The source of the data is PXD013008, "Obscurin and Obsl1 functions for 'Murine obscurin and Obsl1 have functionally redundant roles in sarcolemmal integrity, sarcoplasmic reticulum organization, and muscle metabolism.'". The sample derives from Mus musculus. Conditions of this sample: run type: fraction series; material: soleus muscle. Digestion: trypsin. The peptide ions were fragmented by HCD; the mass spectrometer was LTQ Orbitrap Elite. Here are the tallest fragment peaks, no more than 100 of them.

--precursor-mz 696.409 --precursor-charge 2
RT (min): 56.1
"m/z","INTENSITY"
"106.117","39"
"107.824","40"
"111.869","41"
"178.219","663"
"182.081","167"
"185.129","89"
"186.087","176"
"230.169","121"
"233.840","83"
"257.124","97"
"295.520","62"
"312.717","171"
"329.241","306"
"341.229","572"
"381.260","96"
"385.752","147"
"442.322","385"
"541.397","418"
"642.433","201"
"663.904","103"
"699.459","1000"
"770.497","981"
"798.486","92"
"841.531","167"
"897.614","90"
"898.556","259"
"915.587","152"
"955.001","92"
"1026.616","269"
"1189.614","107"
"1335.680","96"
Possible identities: {"[+229.1629]-VLVTGAAGQIAY": "secure"}
Modifications: a TMT 6/10/11-plex tag on the N-terminus
Molecular formula: C61[13C]4H107N14[15N]O18
Cleavages seen: 10 of 11
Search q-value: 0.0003
Protein match: Malate dehydrogenase, cytoplasmic (Mdh1, P14152)
Organism: Mus musculus
Neutral mass: 1390.803 Da
Fragment assignments:
| m/z | ion |
|---|---|
| 699.459 | b_5 |
| 770.497 | b_6 |
| 541.397 | b_3 |
| 442.322 | b_2 |
| 329.241 | b_1 |
| 1026.616 | b_9 |
| 898.556 | b_8 |
| 642.433 | b_4 |
| 186.087 | internal-GQ |
| 182.081 | y_1 |
| 841.531 | b_7 |
| 230.169 | tag ion |
| 257.124 | internal-AGQ |
| 185.129 | internal-IA |